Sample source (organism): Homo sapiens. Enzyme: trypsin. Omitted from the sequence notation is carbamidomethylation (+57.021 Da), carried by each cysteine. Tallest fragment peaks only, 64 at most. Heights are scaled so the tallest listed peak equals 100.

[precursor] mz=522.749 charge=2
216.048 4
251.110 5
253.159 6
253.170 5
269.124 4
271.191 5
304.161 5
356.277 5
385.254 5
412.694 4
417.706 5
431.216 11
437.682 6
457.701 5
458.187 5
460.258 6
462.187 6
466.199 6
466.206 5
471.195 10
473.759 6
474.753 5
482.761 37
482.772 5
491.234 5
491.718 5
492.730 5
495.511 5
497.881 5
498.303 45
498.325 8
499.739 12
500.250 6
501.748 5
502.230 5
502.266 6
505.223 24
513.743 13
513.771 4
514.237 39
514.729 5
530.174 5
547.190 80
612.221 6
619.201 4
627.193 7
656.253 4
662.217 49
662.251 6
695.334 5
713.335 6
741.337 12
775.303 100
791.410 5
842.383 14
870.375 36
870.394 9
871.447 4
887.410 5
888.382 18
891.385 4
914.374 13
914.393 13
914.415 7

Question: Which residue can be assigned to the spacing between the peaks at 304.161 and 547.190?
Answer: Measured gap 243.029 versus residue mass 243.030: a match to tyrosine (Y) with phosphorylation.

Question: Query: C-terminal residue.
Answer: Arginine, R.

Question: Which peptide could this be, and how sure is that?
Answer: LRIDY[Phospho]ER
Confidence in the match: confident

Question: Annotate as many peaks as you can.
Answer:
304.161 → y2
466.206 → y6^2
473.759 → prec-98^2
498.303 → b4
513.743 → prec-18^2
514.237 → prec-17^2
547.190 → y3
662.217 → y4
713.335 → a5
741.337 → b5
775.303 → y5
842.383 → a6
870.375 → b6
914.374 → y6-17

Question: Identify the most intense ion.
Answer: m/z 775.303: y5, the last 5 residues (IDYER), charge 1+.

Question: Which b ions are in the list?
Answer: b4, b5 and b6.

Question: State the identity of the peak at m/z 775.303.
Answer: That peak, m/z 775.303, is y5: the last 5 residues (IDYER), charge 1+.